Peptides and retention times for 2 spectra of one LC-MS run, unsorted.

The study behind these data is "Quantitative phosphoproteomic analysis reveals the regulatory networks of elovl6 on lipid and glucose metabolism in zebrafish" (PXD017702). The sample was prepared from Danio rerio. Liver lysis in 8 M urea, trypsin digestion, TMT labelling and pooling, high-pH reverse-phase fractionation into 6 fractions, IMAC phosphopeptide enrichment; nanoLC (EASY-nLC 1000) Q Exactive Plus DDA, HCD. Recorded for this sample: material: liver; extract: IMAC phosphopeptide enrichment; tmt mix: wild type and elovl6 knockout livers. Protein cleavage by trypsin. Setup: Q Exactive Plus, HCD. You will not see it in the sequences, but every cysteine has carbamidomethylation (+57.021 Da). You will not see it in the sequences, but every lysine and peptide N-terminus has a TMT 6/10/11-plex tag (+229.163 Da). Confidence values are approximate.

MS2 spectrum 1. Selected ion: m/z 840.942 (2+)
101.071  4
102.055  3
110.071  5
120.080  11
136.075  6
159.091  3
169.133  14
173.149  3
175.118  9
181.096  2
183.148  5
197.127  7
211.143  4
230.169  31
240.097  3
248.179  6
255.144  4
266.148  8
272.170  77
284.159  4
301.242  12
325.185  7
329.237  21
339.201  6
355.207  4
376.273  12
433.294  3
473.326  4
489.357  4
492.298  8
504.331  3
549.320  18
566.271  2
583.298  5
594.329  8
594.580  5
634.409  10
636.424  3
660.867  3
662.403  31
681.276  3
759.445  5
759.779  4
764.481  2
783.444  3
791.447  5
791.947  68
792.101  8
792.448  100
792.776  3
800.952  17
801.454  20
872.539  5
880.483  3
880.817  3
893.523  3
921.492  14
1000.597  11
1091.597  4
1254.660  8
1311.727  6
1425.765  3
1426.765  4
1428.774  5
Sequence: VYGIPLQPMT[Phospho]PR
Probability correct: 0.99
Matched peaks: 175.12 = y1, 272.17 = y2, 681.28 = y5, 329.24 = b1, 492.30 = b2, 549.32 = b3, 662.40 = b4, 872.54 = b6, 1000.60 = b7, 255.14 = y2-NH3, 355.21 = y3-H3PO4, 583.30 = y5-H3PO4, 921.49 = y8-H3PO4, 1091.60 = y10-H3PO4, 1254.66 = y11-H3PO4, 1311.73 = b10-H3PO4, 301.24 = a1, 634.41 = a4, 791.95 = prec-H3PO4++, 183.15 = IP-CO internal, 211.14 = IP internal, 339.20 = PLQ internal, 101.07 = Q immonium, 136.08 = Y immonium, 230.17 = tag ion, 792.45 = prec-H3PO4++ 13C
RT: 45.7 min

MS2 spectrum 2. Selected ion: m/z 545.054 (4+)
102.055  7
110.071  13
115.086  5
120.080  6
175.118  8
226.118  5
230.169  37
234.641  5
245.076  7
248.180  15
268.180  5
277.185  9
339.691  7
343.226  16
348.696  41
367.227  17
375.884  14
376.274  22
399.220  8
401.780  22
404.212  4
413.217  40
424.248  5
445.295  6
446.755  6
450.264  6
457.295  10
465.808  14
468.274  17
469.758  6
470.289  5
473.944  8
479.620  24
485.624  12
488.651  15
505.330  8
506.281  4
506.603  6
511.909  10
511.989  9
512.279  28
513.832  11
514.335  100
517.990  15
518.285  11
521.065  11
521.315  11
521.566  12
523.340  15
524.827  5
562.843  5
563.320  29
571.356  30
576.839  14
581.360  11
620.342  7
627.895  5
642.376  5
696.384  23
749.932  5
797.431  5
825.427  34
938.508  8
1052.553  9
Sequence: HTLDELNPQKS[Phospho]K
Probability correct: 0.99
Matched peaks: 376.27 = y1, 563.32 = y5++, 375.88 = y5+++, 620.34 = y6++, 367.23 = b1, 468.27 = b2, 234.64 = b2++, 581.36 = b3, 696.38 = b4, 348.70 = b4++, 825.43 = b5, 413.22 = b5++, 938.51 = b6, 469.76 = b6++, 1052.55 = b7, 445.30 = y2-H3PO4, 401.78 = y3-H3PO4++, 465.81 = y4-H3PO4++, 506.28 = y4-NH3++, 514.34 = y5-H3PO4++, 571.36 = y6-H3PO4++, 627.90 = y7-H3PO4++, 749.93 = y9-H3PO4++, 450.26 = b2-H2O, 339.69 = b4-H2O++, 404.21 = b5-H2O++, 797.43 = a5, 226.12 = PQ internal, 245.08 = DE internal, 102.06 = E immonium, 110.07 = H immonium, 230.17 = tag ion
RT: 27.5 min